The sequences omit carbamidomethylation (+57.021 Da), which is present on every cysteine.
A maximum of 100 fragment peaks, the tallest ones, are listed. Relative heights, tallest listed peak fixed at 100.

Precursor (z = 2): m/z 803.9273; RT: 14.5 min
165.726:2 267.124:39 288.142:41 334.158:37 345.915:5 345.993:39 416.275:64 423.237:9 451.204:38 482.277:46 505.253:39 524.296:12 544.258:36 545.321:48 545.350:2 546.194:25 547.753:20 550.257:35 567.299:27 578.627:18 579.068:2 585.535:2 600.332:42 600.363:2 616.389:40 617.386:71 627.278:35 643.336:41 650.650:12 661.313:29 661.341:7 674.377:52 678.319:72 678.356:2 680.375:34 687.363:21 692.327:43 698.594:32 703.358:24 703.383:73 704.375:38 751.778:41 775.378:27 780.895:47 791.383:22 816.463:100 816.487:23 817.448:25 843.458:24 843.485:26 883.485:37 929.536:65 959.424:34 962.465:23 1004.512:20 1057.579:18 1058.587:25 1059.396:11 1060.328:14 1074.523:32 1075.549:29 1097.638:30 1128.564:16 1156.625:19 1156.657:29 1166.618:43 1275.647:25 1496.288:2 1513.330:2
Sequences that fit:
1) YSEAVQLLSAELQR (90%)
Chemical formula: C70H115N19O24; Error: +2.4 ppm; Matched intensity: 19%; Bonds covered: 5 of 13; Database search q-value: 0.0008; Stretches of unproven order: Y1-A4, S9-R14
Identified fragments:
y6	703.383
y7 +L	816.463
y8 +L	929.536
y10 +VQ	1156.657
b5	550.257
b6 +Q	678.319
b7 +L	791.383

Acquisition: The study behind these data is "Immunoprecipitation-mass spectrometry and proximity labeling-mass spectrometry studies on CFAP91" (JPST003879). The sample originates from Mus musculus. Enzyme used for proteolysis: trypsin.